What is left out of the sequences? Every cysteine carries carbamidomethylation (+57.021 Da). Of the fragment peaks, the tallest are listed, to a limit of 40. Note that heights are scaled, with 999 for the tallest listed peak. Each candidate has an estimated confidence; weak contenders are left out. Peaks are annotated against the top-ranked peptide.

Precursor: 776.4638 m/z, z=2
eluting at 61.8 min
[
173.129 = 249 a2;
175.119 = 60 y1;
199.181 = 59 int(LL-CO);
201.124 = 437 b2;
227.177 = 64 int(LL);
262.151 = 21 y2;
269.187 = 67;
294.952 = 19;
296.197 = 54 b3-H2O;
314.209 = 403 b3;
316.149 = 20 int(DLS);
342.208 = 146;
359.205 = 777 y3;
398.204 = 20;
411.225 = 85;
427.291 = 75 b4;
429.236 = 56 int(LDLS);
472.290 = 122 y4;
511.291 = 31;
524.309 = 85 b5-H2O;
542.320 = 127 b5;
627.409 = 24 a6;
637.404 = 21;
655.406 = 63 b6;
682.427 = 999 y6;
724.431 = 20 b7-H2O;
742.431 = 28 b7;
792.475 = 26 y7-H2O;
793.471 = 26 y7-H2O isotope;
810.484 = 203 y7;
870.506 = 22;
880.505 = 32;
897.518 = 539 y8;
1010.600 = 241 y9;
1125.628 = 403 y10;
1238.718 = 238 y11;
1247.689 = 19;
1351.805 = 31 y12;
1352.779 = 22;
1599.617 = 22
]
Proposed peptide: SLLLDLSQPLLPSR
Chance of being right: 0.99
Lower-ranked matches: n/a
PTMs: none
Molecular formula: C70H122N18O21
Monoisotopic mass: 1550.9032 Da
Error: +6.3 ppm
Share of listed intensity explained: 91%
Organism: Homo sapiens
Order not shown by the fragments: S1-L2, P9-L10

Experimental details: Sample species: Homo sapiens. The method of fragmentation was HCD.